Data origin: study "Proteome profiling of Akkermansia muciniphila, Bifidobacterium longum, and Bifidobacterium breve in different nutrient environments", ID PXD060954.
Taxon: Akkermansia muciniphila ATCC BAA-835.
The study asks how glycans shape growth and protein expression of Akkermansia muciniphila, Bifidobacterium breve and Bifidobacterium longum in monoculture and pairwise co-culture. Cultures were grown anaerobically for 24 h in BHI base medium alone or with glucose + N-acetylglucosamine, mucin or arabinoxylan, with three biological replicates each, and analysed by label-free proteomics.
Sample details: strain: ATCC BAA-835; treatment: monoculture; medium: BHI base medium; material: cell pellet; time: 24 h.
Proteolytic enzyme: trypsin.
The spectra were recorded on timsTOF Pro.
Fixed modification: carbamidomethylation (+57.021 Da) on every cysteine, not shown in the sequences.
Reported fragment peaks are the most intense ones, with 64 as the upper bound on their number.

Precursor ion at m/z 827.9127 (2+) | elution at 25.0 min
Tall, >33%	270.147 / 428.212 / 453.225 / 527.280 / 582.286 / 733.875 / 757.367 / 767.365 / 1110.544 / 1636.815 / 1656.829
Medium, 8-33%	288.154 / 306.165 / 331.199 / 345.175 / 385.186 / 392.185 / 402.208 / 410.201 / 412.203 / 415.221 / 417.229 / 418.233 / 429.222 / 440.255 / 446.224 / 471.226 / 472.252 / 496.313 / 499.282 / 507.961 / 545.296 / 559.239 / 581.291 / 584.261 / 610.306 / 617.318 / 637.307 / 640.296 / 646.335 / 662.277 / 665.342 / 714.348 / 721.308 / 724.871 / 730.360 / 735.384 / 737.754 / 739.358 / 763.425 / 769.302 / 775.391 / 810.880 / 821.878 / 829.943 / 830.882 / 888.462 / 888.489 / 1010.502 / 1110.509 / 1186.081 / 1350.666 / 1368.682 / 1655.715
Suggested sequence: STVGTVTEIWQFMR 99%
Molecular formula: C74H115N19O22S | Matched intensity: 43% | Protein match: UvrABC system protein A (Amuc_2176, B2UPV5) | Position in protein: 1061-1074 | Measured neutral mass: 1653.811 Da
Labelled peaks:
b3-H2O: 270.15
b3: 288.15
y2: 306.17
b4: 345.18
b5-H2O: 428.21
b5: 446.22
y3: 453.23
b6-H2O: 527.28
b6: 545.30
y4: 581.29
b7: 646.34
y12-H2O++: 724.87
y12++: 733.88
b8-H2O: 757.37
y5: 767.37
b8: 775.39
b9: 888.46
y8: 1110.54
y11-NH3: 1350.67